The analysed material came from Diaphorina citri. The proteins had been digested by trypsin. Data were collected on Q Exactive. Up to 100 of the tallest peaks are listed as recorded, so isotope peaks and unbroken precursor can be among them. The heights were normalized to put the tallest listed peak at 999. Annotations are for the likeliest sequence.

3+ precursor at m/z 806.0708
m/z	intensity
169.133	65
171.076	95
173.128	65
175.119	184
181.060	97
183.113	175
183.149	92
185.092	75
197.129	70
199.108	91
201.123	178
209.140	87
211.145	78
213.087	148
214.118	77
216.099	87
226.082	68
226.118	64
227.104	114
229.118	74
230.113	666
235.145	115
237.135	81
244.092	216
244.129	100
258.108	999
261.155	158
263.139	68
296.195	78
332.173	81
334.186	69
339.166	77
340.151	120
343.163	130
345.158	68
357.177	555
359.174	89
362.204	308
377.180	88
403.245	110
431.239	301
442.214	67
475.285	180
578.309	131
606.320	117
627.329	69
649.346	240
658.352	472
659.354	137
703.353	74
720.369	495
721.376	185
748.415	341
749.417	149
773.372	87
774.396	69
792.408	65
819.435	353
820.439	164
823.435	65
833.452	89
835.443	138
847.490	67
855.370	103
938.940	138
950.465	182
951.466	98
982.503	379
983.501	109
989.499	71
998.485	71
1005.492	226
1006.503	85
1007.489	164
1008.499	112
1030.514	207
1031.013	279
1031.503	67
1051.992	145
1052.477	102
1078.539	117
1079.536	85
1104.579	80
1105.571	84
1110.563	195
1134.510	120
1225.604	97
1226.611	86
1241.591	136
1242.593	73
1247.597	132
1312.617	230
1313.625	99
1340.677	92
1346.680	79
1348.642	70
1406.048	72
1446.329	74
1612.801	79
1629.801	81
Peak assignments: internal VP-CO (169.133), internal VP (197.129), internal HV-CO (209.140), internal VN (214.118), internal TN (216.099), a2 (230.113), internal YV-CO (235.145), internal HV (237.135), internal DGA (244.092), y2-NH3 (244.129), b2 (258.108), y2 (261.155), internal YV (263.139), internal PPH (332.173), internal PHV (334.186), b3-H2O (339.166), b3-NH3 (340.151), internal VNM (345.158), b3 (357.177), internal NML (359.174), y3 (362.204), internal YVN (377.180), internal VPPH (431.239), y4 (475.285), internal PPHVF (578.309), y5 (606.320), internal PPHVFA (649.346), y6-NH3 (703.353), y6 (720.369), y6 M+1 (721.376), y7 (819.435), y7 M+1 (820.439), y8 (982.503), y8 M+1 (983.501), y19++ (1030.514), y19++ M+1 (1031.013), b20++ (1078.539), b10 (1104.579), y10 (1110.563), y11 (1225.604), y11 M+1 (1226.611), y12 (1312.617), y12 M+1 (1313.625), y15 (1629.801)
Best candidate: NE(me)VPPHVFAVSDGAYVNMLTNK (85%)
Molecular formula: C108H166N28O33S | Monoisotopic mass: 2415.1893 Da | Bonds covered: 13 of 21 | Source protein: Myosin heavy chain, muscle-like isoform X2 (LOC103524328, A0A3Q0JLG5) | Protein positions: 150-171 | Organism: Diaphorina citri | Order not fixed by the main ion series: N1-E2, P4-V7, F8-V10, G13-A14, N21-K22